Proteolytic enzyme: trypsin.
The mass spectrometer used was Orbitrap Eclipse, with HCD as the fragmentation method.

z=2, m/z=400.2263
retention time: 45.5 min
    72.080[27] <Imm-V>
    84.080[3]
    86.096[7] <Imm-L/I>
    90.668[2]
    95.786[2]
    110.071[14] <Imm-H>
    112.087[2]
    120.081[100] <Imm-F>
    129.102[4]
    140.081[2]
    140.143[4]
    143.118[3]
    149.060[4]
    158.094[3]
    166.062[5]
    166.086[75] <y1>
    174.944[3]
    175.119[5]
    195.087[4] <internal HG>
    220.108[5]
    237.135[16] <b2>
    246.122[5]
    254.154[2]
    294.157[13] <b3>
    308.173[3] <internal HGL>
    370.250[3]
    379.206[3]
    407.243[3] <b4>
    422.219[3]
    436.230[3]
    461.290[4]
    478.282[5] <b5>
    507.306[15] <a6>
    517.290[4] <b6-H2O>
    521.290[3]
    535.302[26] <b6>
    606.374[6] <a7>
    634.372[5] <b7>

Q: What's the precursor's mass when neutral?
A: The neutral mass is 798.438 Da, from (m/z − 1.00728) × 2.

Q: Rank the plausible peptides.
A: VHGLAGVF
Chance of being right: 99%

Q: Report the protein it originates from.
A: Glycine dehydrogenase (decarboxylating) 2, mitochondrial (GLDP2, O80988), residues 437 to 444 (shared; other genes: 4).

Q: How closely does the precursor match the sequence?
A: The theoretical m/z is 400.2267, which gives an error of -1.0 ppm.